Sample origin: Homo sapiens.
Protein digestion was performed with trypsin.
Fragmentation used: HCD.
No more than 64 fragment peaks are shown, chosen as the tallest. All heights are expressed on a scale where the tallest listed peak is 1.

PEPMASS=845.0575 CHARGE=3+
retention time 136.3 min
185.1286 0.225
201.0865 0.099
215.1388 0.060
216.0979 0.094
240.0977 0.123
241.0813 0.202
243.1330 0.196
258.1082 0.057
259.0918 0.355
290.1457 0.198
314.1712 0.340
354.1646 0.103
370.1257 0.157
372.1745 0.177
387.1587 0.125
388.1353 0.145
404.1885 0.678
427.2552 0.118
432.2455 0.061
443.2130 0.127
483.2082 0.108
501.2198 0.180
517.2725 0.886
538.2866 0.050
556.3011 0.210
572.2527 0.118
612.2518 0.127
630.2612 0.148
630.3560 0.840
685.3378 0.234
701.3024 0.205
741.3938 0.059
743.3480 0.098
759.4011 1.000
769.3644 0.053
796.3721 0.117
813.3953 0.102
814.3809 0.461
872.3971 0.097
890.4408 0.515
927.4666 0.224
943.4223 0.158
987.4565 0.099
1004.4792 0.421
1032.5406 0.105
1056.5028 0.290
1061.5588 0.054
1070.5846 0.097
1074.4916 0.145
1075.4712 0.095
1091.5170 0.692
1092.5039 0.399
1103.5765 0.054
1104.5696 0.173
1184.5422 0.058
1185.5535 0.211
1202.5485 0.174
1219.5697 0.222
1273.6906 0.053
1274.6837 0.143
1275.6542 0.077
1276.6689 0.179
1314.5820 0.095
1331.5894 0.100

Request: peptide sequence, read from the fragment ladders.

The precursor is at m/z 845.0575, its charge is 3+, and its neutral mass is 2532.151 Da.

y ions: C-terminus first, starting mass water plus a proton (19.018):
y2 290.1457: +271.1279 = possibly D + R
y3 404.1885: +114.0428 = N
y4 517.2725: +113.0840 = L/I
y5 630.3560: +113.0835 = L/I
y6 759.4011: +129.0451 = E
y7 890.4408: +131.0397 = M
y8 1004.4792: +114.0384 = N
y9 1091.5170: +87.0378 = S
y10 1219.5697: +128.0527 = Q
Gap from the last y ion to MH+: 1313.59 = an unresolved gap

b ladder, read from the N-terminal end, beginning with a proton (1.007):
b2 185.1286: +184.1213 = possibly A + L/I
b3 314.1712: +129.0426 = a mass that would fit E
b4 427.2552: +113.0840 = L/I
b5 556.3011: +129.0459 = E
b6 685.3378: +129.0367 = E
b7 814.3809: +129.0431 = E
b8 927.4666: +113.0857 = L/I
b9 1056.5028: +129.0362 = E
b10 1185.5535: +129.0507 = E
b11 1314.5820: +129.0285 = E

Combined: [gap 184.1213][gap 129.0426]LEEELEEEQSNMELLN[gap 271.1279]. These steps give only the mass of each gap. Any L could be I.

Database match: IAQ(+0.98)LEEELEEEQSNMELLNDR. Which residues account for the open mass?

Gap 184.1213 -> IA (184.121)
Gap 129.0426 -> Q(+0.98) (129.043)
Gap 271.1279 -> DR (271.128)
Peptide mass: 2532.154 Da (calculated).

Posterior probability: 0.99
What each peak is: y2+ at 290.1457; y3+ at 404.1885; y4+ at 517.2725; y5+ at 630.3560; y6+ at 759.4011; y7+ at 890.4408; y8+ at 1004.4792; y9+ at 1091.5170; y10+ at 1219.5697; b2+ at 185.1286; b3+ at 314.1712; b4+ at 427.2552; b5+ at 556.3011; b6+ at 685.3378; b7+ at 814.3809; b8+ at 927.4666; b9+ at 1056.5028; b10+ at 1185.5535; b11+ at 1314.5820; y3-NH3+ at 387.1587; y6-H2O+ at 741.3938; y8-NH3+ at 987.4565; y9-NH3+ at 1074.4916; y10-NH3+ at 1202.5485; y11-NH3+ at 1331.5894; b5-H2O+ at 538.2866; b7-H2O+ at 796.3721; int AQ(+0.98) at 201.0865; int Q(+0.98)L-CO at 215.1388; int QS at 216.0979; int EQ-H2O at 240.0977; int EE-H2O at 241.0813; int Q(+0.98)L at 243.1330; int EQ at 258.1082; int EE at 259.0918; int Q(+0.98)LE-H2O at 354.1646; int EEE-H2O at 370.1257; int Q(+0.98)LE at 372.1745; int EEE at 388.1353; int AQ(+0.98)LE at 443.2130; int Q(+0.98)LEE at 501.2198